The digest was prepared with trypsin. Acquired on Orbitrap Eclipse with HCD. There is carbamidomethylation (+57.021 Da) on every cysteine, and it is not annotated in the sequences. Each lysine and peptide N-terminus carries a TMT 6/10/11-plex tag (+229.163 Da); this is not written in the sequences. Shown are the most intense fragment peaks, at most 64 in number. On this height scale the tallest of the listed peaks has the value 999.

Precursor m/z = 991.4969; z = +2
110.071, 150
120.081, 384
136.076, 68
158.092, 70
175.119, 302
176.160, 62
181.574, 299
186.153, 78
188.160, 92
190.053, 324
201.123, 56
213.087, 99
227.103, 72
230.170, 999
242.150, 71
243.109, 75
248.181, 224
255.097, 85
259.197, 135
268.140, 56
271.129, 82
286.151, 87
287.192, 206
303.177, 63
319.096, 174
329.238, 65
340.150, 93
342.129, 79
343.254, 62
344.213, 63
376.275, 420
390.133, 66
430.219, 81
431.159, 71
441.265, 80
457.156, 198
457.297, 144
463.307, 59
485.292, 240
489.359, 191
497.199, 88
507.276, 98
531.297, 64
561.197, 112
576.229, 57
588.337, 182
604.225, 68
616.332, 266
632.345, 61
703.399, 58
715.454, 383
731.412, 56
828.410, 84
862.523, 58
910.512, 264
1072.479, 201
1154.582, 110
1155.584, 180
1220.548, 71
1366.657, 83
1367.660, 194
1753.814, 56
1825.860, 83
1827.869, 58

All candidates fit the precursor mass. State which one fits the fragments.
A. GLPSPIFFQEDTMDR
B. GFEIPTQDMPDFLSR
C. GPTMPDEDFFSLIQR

C = GPTMPDEDFFSLIQR. How many b and y ions does each candidate match? 2 for A, 2 for B and 10 for C.

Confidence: firm, 99%
Peak labels: 175.12 y1; 303.18 y2; 910.51 y7; 1154.58 y9; 1366.66 y11; 287.19 b1; 485.29 b3; 616.33 b4; 828.41 b6; 1072.48 b8; 158.09 y1-17; 286.15 y2-17; 259.20 a1; 457.30 a3; 588.34 a4; 342.13 PDE internal; 457.16 PDED internal; 497.20 DFFS internal; 604.23 PDEDF internal; 120.08 immonium F; 230.17 tag ion